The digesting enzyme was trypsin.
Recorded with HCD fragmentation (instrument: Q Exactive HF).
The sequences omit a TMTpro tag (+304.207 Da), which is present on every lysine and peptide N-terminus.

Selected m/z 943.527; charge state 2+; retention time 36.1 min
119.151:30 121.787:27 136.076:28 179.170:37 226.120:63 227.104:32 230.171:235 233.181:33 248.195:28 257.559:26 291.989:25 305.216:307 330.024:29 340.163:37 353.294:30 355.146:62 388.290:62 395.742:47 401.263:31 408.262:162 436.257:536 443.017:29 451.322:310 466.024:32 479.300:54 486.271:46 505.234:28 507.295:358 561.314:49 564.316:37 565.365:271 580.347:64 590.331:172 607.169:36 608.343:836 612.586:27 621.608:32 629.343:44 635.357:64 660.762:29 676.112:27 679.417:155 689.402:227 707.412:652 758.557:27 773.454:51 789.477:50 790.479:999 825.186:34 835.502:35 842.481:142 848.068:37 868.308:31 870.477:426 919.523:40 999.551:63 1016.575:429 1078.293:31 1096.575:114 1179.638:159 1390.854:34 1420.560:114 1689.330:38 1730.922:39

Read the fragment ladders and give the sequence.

At charge 2+, a precursor m/z of 943.527 gives a neutral mass of 1885.039 Da.

Here is the y series, read from the C-terminus and starting from water plus a proton (19.018):
y1 451.322: +432.304 = K(+304.21)
y2 565.365: +114.043 = N
y4 790.479: +225.114 = a gap, perhaps P + Q
y5 919.523: +129.044 = E
y6 1016.575: +97.052 = P
y7 1179.638: +163.063 = Y
The whole peptide (MH+) lies 706.41 above the last y ion, matching an unassigned stretch

The b-ion series, read from the N-terminus, with a start of 1.007 (one proton):
b1 436.257: +435.250 = M with the terminal +304.21
b2 507.295: +71.038 = A
b3 608.343: +101.048 = T
b4 707.412: +99.069 = V
b5 870.477: +163.065 = Y
b7 1096.575: +226.098 = a gap, perhaps E + P

That gives MATVYPE{225.114}NK; these steps do not settle the rest.

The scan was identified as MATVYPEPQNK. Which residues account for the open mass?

225.114 Da is PQ, whose residues add up to 225.111.
Its calculated mass is 1885.026 Da, and the precursor gives 1885.039.

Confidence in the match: 99%
Fragment assignments: 451.322 (y1 +K), 565.365 (y2 +N), 790.479 (y4 +PQ), 919.523 (y5 +E), 1016.575 (y6 +P), 1179.638 (y7 +Y), 436.257 (b1 +M), 507.295 (b2 +A), 608.343 (b3 +T), 707.412 (b4 +V), 870.477 (b5 +Y), 1096.575 (b7 +PE), 773.454 (y4-NH3), 999.551 (y6-NH3), 689.402 (b4-H2O), 408.262 (a1), 479.300 (a2), 580.347 (a3), 679.417 (a4), 842.481 (a5), 226.120 (int. PQ), 227.104 (int. PE), 340.163 (int. PQN), 136.076 (imm Y), 305.216 (intact tag)